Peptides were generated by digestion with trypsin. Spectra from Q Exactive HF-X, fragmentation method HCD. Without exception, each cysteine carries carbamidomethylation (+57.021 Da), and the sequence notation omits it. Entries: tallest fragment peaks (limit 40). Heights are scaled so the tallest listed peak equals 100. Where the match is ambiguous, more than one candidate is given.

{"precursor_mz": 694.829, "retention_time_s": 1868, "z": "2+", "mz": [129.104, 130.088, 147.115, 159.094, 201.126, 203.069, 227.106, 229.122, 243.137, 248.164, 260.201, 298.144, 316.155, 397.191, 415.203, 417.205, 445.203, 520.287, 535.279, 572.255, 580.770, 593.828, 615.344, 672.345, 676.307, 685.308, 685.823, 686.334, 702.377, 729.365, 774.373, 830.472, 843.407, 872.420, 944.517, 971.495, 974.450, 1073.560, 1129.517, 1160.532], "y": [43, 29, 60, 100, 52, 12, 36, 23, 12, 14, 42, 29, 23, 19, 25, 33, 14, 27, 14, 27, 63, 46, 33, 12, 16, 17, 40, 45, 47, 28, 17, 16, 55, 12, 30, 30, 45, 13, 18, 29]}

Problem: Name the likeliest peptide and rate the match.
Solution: {"EVWMNGHDATTK": "99%"}

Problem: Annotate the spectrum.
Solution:
129.104: y1-H2O
130.088: y1-NH3
147.115: y1
159.094: imm. W
201.126: a2
229.122: b2
248.164: y2
397.191: b3-H2O
415.203: b3
417.205: int(VWM)
535.279: y5
572.255: y10-NH3^2
580.770: y10^2
672.345: y6
685.823: precursor-H2O^2
729.365: y7
843.407: y8
974.450: y9
1160.532: y10

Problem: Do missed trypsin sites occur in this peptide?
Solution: No, none.

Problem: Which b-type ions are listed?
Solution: b2 and b3.

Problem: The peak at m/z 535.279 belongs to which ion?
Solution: That's y5 at m/z 535.279, in other words the last 5 residues (DATTK), charge 1+.

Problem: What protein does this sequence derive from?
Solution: MBL fold metallo-hydrolase (MX635_13610, A0AAW8RCD9, Carnobacterium divergens), residues 164 to 175; number of other genes with the same peptide: 1.